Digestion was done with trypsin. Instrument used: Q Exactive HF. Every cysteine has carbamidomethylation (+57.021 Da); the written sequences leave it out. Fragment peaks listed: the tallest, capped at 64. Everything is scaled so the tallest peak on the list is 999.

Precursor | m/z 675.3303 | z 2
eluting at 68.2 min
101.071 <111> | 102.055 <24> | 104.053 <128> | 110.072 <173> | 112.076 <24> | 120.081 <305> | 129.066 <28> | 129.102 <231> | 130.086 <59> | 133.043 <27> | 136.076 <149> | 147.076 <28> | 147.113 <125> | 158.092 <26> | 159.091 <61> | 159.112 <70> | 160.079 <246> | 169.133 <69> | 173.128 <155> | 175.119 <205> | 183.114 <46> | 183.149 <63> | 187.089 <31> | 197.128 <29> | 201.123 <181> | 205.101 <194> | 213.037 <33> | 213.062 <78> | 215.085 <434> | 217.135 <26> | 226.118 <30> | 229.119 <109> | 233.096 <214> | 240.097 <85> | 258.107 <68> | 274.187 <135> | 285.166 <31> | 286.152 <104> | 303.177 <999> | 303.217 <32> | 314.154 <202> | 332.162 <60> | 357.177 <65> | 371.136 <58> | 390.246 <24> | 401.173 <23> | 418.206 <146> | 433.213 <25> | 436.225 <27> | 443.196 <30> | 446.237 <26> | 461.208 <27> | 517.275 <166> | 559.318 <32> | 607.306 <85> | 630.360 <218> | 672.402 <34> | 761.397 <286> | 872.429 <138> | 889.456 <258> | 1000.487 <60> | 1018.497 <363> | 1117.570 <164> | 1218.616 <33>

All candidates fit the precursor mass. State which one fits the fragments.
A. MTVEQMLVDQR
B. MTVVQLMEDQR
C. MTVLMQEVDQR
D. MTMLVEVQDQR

MTVEQMLVDQR, option A. Match counts for b and y ions: 13 for A, 8 for B, 9 for C and 6 for D.

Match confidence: near certain, 99%
What each peak is: y1 (175.119), y2 (303.177), y3 (418.206), y4 (517.275), y5 (630.360), y6 (761.397), y7 (889.456), y8 (1018.497), y9 (1117.570), y10 (1218.616), b2 (233.096), b3 (332.162), b4 (461.208), y1-NH3 (158.092), y2-H2O (285.166), y2-NH3 (286.152), y3-NH3 (401.173), y7-NH3 (872.429), y7-H2O^2 (436.225), y8-H2O (1000.487), b2-H2O (215.085), b3-H2O (314.154), b4-H2O (443.196), a2 (205.101), a4 (433.213), int. TV-CO (173.128), int. TV-H2O (183.114), int. TV (201.123), int. VE (229.119), int. EQ-H2O (240.097), int. EQ (258.107), int. VEQ (357.177), immonium Q (101.071), immonium E (102.055), immonium M (104.053)